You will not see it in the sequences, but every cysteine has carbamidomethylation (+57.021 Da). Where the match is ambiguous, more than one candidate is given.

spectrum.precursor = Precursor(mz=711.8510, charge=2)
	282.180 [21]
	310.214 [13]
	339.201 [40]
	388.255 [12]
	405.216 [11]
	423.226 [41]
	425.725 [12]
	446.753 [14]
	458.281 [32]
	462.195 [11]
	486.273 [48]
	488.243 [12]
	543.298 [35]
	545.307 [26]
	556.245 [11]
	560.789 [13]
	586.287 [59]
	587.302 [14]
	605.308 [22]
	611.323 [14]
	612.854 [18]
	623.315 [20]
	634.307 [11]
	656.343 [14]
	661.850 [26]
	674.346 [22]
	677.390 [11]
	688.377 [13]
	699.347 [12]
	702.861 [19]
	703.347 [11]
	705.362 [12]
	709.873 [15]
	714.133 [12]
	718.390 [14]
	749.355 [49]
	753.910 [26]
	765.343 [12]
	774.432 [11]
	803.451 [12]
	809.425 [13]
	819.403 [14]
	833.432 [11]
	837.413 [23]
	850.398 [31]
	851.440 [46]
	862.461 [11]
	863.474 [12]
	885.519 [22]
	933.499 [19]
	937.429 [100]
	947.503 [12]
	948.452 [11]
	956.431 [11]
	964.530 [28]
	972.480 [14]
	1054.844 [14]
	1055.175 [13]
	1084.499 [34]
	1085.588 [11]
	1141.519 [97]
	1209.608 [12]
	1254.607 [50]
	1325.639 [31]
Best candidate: PALGFSTYYFEK
Confidence: firm
Modifications: none | Formula: C70H95N13O19 | Intensity explained: 48% | Bonds covered: 9 of 11 | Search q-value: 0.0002 | Termini: one end was not made by the enzyme
Peak annotations: 423.226 = y3 | 586.287 = y4 | 749.355 = y5 | 850.398 = y6 | 937.429 = y7 | 1084.499 = y8 | 1141.519 = y9 | 1254.607 = y10 | 1325.639 = y11 | 282.180 = b3 | 339.201 = b4 | 486.273 = b5 | 674.346 = b7 | 837.413 = b8 | 405.216 = y3-H2O | 656.343 = b7-H2O | 819.403 = b8-H2O

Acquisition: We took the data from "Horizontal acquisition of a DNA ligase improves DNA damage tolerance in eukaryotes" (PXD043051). Material from Adineta vaga was analysed. Sample details: material: whole animal soluble protein extract. The proteins had been digested by trypsin. The peptides were measured on timsTOF Pro.